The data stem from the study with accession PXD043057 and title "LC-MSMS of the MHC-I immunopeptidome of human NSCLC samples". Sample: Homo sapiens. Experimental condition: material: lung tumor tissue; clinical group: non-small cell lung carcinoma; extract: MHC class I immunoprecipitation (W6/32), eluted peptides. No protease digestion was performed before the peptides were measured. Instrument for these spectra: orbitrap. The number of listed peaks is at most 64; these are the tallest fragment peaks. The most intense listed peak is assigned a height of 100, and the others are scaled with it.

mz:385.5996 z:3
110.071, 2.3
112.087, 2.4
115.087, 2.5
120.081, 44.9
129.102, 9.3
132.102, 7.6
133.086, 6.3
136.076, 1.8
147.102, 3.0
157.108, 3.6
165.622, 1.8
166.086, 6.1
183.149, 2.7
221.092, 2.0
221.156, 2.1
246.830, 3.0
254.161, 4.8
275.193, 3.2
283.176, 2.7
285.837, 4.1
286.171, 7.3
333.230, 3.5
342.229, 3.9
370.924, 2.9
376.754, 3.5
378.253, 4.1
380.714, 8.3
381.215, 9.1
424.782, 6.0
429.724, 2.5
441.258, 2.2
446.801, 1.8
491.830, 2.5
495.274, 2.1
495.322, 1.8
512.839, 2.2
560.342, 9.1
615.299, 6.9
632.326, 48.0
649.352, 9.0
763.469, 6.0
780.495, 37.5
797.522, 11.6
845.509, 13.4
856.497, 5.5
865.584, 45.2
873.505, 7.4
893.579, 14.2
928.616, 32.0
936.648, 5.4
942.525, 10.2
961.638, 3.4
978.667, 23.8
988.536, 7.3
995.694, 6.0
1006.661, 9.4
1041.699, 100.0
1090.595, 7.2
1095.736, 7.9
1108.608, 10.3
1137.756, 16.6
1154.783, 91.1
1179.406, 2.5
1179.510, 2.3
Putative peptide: RRKTVRLLL
Assignment confidence: 90%
Theoretical neutral mass: 1153.7771 Da
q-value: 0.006
Neutral mass: 1153.777 Da
Order not shown by the fragments: T4-R6
Assignments: 132.102 = y1 | 157.108 = b2^2 | 221.156 = b3^2 | 797.522 = b6 | 780.495 = b6-NH3 | 893.579 = b7-NH3 | 446.801 = b7-H2O^2 | 1006.661 = b8-NH3 | 1154.783 = precursor | 112.087 = immonium R-NH3